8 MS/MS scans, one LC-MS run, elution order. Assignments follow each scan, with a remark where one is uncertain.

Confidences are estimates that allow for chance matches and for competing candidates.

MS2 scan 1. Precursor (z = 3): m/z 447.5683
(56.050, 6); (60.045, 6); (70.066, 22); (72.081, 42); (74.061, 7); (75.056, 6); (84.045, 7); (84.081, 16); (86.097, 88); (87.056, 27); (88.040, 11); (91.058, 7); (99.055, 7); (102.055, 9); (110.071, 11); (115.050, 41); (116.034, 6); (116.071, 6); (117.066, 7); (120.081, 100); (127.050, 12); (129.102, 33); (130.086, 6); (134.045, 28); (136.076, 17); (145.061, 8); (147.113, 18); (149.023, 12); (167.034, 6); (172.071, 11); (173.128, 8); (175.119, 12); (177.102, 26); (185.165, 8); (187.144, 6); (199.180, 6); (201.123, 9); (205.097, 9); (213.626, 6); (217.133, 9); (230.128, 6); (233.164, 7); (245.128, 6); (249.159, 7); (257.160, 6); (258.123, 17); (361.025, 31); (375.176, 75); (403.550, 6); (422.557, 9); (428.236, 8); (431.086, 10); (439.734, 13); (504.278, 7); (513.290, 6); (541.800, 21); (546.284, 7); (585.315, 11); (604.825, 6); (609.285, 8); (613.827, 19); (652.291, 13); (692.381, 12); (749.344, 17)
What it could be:
* GGGSGGIHTLESLR, 0.99
Source protein: Flavoprotein (CNAG_01846, J9VXB8)
Matched peaks: 86.097: immonium L/I, 115.050: b2+, 87.056: a2+, 541.800: y10++, 613.827: y12++, 175.119: y1+, 172.071: b3+, 585.315: y11++, 110.071: immonium H, 102.055: immonium E, 428.236: y7++, 74.061: immonium T, 84.045: immonium E-H2O, 504.278: y4+, 60.045: immonium S, 604.825: y12-H2O++, 513.290: y9++

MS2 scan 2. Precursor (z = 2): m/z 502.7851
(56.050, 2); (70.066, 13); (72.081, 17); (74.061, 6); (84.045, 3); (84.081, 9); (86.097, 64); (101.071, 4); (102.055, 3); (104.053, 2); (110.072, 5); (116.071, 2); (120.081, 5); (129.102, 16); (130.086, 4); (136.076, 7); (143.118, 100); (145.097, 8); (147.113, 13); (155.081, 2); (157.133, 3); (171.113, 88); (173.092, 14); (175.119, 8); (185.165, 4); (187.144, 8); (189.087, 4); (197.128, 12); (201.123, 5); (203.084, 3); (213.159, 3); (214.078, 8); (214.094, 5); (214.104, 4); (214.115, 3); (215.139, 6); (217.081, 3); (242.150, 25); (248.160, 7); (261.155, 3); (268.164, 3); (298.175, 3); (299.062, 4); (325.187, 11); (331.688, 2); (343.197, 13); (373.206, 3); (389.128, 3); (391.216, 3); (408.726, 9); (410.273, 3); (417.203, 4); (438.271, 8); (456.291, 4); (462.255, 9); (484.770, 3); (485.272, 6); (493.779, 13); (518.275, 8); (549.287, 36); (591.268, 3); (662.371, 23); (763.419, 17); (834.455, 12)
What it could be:
* GLATISAE(+14.02)TK, 0.90
Source protein: Acetyltransferase component of pyruvate dehydrogenase complex (CNAG_01120, J9VNN1)
Matched peaks: 143.118: a2+, 171.113: b2+, 86.097: immonium L/I, 549.287: y5+, 242.150: b3+, 662.371: y6+, 763.419: y7+, 129.102: y1-H2O+, 173.092: internal-AT, 493.779: prec-H2O++, 343.197: b4+, 147.113: y1+, 834.455: y8+, 197.128: internal-TI-H2O, 325.187: b4-H2O+, 462.255: y4+, 408.726: y8-H2O++, 84.081: immonium K-NH3, 438.271: b5-H2O+, 145.097: internal-AT-CO, 187.144: internal-TI-CO, 248.160: y2+, 74.061: immonium T, 215.139: internal-TI, 201.123: internal-IS, 130.086: y1-NH3+, 373.206: y3-H2O+, 391.216: y3+, 155.081: internal-AT-H2O, 331.688: y6++

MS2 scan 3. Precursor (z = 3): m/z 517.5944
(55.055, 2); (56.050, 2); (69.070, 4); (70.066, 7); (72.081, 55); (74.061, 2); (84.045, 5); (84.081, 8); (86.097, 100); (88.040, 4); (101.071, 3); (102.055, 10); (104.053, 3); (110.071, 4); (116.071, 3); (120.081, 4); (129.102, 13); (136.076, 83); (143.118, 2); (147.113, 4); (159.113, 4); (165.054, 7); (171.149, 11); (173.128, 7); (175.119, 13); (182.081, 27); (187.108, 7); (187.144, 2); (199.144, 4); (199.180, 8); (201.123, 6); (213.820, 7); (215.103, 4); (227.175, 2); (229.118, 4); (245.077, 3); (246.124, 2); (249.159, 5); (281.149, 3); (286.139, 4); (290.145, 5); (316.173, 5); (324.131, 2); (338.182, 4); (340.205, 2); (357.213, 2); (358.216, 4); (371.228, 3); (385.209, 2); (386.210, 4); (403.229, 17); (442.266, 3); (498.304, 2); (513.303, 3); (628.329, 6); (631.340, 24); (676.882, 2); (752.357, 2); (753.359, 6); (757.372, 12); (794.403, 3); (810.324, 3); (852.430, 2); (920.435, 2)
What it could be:
* KVE(+14.02)AADEYIDLDR, 0.85
Source protein: Chlorophyll synthesis pathway protein BchC (CNAG_01558, J9VU15)
Matched peaks: 86.097: immonium L/I, 136.076: immonium Y, 72.081: immonium V, 631.340: y5+, 403.229: y3+, 175.119: y1+, 757.372: b7+, 102.055: immonium E, 84.081: immonium K-NH3, 187.108: internal-E(+14.02)A-CO, 201.123: internal-ID-CO, 628.329: b6+, 84.045: immonium E-H2O, 290.145: y2+, 316.173: y5++, 88.040: immonium D, 229.118: internal-ID, 215.103: internal-E(+14.02)A, 286.139: internal-E(+14.02)AA, 513.303: b5+, 245.077: internal-DE, 794.403: y6+, 371.228: b3+, 442.266: b4+, 920.435: b8+, 385.209: internal-VE(+14.02)AA

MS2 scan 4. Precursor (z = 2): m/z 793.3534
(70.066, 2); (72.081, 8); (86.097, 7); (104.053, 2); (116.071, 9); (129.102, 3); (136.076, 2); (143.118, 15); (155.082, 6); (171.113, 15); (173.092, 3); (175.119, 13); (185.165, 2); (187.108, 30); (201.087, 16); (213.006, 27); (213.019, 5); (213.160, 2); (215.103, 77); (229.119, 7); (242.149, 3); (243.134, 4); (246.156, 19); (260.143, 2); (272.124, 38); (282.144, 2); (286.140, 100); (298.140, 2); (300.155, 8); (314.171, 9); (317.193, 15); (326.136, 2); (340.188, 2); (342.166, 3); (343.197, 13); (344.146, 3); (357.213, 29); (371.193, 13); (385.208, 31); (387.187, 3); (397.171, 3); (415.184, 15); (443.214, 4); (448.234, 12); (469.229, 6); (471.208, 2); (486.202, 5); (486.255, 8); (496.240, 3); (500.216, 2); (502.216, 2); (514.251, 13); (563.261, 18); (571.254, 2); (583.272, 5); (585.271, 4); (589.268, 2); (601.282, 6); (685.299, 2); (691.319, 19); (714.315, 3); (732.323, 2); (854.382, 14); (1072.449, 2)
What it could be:
* AE(+14.02)AVESMYQDMAAR, 0.65
* AEAVE(+14.02)SMYQDMAAR, 0.25
Source protein: 60S ribosomal protein L20 (CNAG_04726, J9VTC1)
Matched peaks for the leading candidate: 286.140: b3+, 215.103: b2+, 385.208: b4+, 187.108: a2+, 357.213: a4+, 691.319: y6+, 246.156: y2+, 563.261: y5+, 317.193: y3+, 143.118: internal-AV-CO, 171.113: internal-AV, 854.382: y7+, 514.251: b5+, 175.119: y1+, 448.234: y4+, 314.171: internal-E(+14.02)AV, 300.155: internal-AVE, 486.255: a5+, 72.081: immonium V, 229.119: internal-VE, 601.282: b6+, 583.272: b6-H2O+, 443.214: internal-E(+14.02)AVE, 496.240: b5-H2O+, 714.315: b7-H2O+, 387.187: internal-AVES, 136.076: immonium Y, 104.053: immonium M, 1072.449: y9+, 732.323: b7+, 282.144: internal-AVE-H2O

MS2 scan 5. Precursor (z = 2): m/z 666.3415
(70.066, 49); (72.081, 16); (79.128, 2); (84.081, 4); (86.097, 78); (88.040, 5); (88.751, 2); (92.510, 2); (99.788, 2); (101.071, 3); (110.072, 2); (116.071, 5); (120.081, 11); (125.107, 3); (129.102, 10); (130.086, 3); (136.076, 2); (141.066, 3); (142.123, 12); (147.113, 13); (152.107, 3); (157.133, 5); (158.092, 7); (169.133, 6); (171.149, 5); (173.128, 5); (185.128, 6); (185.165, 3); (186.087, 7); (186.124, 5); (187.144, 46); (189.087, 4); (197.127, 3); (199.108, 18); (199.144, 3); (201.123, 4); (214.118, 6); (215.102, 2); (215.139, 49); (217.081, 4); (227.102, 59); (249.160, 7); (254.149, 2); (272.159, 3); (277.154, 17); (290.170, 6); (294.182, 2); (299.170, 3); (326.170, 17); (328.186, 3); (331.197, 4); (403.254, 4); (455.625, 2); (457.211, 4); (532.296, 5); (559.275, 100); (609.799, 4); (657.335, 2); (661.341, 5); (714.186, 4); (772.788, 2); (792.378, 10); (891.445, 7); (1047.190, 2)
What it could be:
* LTPEVMEEIE(+14.02)K, 0.90
Source protein: Voltage-gated potassium channel protein beta-2 subunit (CNAG_04209, J9VR76)
Matched peaks: 559.275: y9++, 86.097: immonium L/I, 227.102: internal-PE, 70.066: immonium P, 215.139: b2+, 187.144: a2+, 199.108: internal-TP, 326.170: internal-PEV, 72.081: immonium V, 147.113: y1+, 129.102: y1-H2O+, 792.378: y6+, 891.445: y7+, 290.170: y2+, 661.341: y5+, 532.296: y4+, 457.211: internal-PEVM, 84.081: immonium K-NH3, 403.254: y3+, 609.799: y10++, 272.159: y2-H2O+, 130.086: y1-NH3+, 197.127: b2-H2O+, 657.335: prec-H2O++, 294.182: b3-H2O+

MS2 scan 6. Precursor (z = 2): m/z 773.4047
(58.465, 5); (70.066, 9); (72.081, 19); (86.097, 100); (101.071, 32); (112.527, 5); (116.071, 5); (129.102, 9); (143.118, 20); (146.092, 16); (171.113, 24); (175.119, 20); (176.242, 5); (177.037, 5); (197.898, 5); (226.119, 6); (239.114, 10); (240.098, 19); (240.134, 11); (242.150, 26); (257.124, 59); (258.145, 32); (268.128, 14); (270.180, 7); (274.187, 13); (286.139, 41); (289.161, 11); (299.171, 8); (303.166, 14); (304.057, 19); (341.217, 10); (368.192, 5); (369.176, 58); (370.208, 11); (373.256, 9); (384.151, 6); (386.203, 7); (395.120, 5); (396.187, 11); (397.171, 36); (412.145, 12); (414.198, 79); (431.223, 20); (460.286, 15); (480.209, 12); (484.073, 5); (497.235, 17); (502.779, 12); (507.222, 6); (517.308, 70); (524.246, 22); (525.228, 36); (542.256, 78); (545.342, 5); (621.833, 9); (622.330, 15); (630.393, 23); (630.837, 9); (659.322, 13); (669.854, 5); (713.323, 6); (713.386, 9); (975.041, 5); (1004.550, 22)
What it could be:
* N(+0.98)GIQQPNYIGSVVR, 0.98
Source protein: Inositol-3-phosphate synthase (INO1, J9VYL3)
Matched peaks: 86.097: immonium L/I, 414.198: b4+, 542.256: b5+, 517.308: y5+, 257.124: internal-QQ, 286.139: b3+, 397.171: b4-NH3+, 525.228: b5-NH3+, 258.145: a3+, 101.071: immonium Q, 242.150: internal-IQ, 171.113: internal-GI, 630.393: y6+, 524.246: b5-H2O+, 1004.550: y9+, 143.118: internal-GI-CO, 175.119: y1+, 72.081: immonium V, 622.330: y11-NH3++, 460.286: y4+, 268.128: b3-H2O+, 274.187: y2+, 502.779: y9++, 396.187: b4-H2O+, 370.208: internal-IQQ, 70.066: immonium P, 621.833: y11-H2O++, 373.256: y3+, 630.837: y11++, 299.171: internal-GIQ, 386.203: a4+, 226.119: internal-QP

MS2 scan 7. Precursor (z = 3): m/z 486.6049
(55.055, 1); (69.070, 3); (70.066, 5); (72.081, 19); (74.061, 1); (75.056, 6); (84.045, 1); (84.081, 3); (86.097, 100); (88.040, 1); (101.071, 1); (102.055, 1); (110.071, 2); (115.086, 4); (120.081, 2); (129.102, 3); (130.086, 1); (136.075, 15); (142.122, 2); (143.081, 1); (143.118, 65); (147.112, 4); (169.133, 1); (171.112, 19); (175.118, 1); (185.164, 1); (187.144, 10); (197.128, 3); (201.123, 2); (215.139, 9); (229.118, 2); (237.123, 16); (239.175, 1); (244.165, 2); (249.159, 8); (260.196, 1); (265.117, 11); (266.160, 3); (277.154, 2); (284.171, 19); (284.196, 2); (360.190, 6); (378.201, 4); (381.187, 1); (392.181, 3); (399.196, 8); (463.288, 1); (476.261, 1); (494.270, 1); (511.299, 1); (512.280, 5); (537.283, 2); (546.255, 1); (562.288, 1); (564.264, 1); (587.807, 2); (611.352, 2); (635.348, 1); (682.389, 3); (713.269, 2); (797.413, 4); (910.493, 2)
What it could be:
* GIITYIDAVLN(+0.98)HK, 0.99
Source protein: Alpha-amylase (CNAG_03146, J9VPG5)
Matched peaks: 86.097: immonium L/I, 143.118: a2+, 171.112: b2+, 72.081: immonium V, 284.171: y2+, 237.123: internal-TY-CO, 136.075: immonium Y, 265.117: internal-TY, 187.144: internal-IT-CO, 215.139: internal-IT, 399.196: y3+, 249.159: internal-YI-CO, 360.190: internal-ITY-H2O, 512.280: y4+, 797.413: y7+, 147.112: y1+, 378.201: internal-ITY, 682.389: y6+, 392.181: internal-YID, 129.102: y1-H2O+, 197.128: internal-IT-H2O, 266.160: y2-H2O+, 84.081: immonium K-NH3, 110.071: immonium H, 587.807: y10++, 277.154: internal-YI, 537.283: y9++, 201.123: internal-ID-CO, 229.118: internal-ID, 284.196: b3+, 611.352: y5+, 910.493: y8+, 130.086: y1-NH3+, 74.061: y1++, 494.270: y4-H2O+, 381.187: y3-H2O+, 88.040: immonium D, 635.348: y11-H2O++

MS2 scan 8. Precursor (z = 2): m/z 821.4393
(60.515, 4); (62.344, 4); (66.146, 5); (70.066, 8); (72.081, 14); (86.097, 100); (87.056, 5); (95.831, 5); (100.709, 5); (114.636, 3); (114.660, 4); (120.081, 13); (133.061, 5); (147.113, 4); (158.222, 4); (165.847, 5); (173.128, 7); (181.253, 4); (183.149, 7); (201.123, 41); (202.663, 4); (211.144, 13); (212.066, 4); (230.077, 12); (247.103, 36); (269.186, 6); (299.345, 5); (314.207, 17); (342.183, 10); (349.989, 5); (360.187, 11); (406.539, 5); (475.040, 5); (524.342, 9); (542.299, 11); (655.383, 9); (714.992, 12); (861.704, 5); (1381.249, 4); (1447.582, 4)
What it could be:
* SLIPIMPWGSSIINN, 0.99
Source protein: Glucose and ribitol dehydrogenase (CNAG_00984, J9VLN0)
Matched peaks: 86.097: immonium L/I, 201.123: b2+, 247.103: y2+, 314.207: b3+, 211.144: internal-IP, 230.077: y2-NH3+, 360.187: y3+, 342.183: internal-PIM, 524.342: b5+, 655.383: b6+, 70.066: immonium P, 173.128: a2+, 183.149: internal-IP-CO, 133.061: y1+, 87.056: immonium N

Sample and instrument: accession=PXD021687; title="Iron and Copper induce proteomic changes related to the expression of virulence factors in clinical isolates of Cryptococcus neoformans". The sample analysed here came from Cryptococcus neoformans VNI. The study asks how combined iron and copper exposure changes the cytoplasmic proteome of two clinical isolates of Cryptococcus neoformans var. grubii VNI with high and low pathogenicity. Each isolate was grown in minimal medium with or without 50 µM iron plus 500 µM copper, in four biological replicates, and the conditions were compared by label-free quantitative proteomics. Experimental condition: strain: clinical isolate 2807 (VNI); material: cytoplasmic protein extract of yeast cells; medium: minimal medium. Cleaved with trypsin. Acquisition was done on Q Exactive HF.